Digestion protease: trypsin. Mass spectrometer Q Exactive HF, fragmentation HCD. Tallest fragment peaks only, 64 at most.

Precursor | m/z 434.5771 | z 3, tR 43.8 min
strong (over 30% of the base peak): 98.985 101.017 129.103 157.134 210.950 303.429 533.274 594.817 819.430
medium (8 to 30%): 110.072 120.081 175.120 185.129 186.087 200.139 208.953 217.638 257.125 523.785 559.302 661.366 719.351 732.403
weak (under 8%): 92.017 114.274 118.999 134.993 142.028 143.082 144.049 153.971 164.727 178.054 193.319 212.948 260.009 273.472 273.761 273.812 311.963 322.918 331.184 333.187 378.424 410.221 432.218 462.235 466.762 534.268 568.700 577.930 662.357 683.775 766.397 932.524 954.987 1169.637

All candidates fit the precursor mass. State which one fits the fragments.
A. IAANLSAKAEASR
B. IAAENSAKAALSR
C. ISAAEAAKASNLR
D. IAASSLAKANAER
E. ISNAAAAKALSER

It is A, IAANLSAKAEASR. Matched ions (b and y): 15 for A, 5 for B, 2 for C, 5 for D and 2 for E.

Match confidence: secure, 99%
Fragment annotation: 157.13: a(2), 175.12: y(1), 185.13: b(2), 257.13: int. AAN, 331.18: y(6) 2+, 333.19: y(3), 410.22: y(8) 2+, 462.24: y(4), 466.76: y(9) 2+, 523.79: y(10) 2+, 533.27: y(5), 559.30: y(11) 2+, 594.82: y(12) 2+, 661.37: y(6), 732.40: y(7), 819.43: y(8), 932.52: y(9)